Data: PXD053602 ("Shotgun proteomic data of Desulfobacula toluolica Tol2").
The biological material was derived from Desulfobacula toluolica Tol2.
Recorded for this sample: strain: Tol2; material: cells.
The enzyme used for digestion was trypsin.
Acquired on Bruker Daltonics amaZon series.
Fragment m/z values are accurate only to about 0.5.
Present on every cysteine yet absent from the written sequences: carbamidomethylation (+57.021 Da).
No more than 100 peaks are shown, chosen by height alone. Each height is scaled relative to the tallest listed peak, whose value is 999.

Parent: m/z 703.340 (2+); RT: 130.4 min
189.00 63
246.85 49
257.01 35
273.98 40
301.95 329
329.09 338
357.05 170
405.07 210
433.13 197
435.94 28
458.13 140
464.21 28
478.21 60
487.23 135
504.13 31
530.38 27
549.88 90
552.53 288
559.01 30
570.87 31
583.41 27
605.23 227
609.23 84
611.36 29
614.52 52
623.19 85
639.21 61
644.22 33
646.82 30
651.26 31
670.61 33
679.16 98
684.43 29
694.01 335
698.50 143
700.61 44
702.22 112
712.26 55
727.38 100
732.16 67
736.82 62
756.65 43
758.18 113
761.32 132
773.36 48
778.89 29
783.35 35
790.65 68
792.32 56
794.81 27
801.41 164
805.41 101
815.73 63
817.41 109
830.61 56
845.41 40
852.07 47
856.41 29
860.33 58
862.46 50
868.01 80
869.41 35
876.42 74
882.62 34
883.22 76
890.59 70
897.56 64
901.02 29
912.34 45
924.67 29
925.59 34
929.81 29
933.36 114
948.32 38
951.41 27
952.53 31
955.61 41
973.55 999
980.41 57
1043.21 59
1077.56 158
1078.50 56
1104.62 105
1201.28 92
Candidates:
#1 MGIMPASLFEPGR | 99%
Molecular formula: C62H100N16O17S2
Calculated mass: 1404.6894 Da
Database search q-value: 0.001
Protein: SucD2: succinyl-CoA ligase, alpha subunit (sucD2, K0NLV9)
Protein's organism: Desulfobacula toluolica
Stretches of unproven order: M1-G2, S7-L8, P11-R13
Ions assigned: 329.09 (y3), 458.13 (y4), 605.23 (y5), 805.41 (y7), 876.42 (y8), 973.55 (y9), 487.23 (y9^2), 1104.62 (y10), 609.23 (y11^2), 189.00 (b2), 301.95 (b3), 433.13 (b4), 530.38 (b5), 801.41 (b8), 948.32 (b9), 1077.56 (b10), 955.61 (y9-H2O), 783.35 (b8-H2O), 273.98 (a3), 405.07 (a4), 694.01 (parent-H2O^2), 1078.50 (b10 M+1)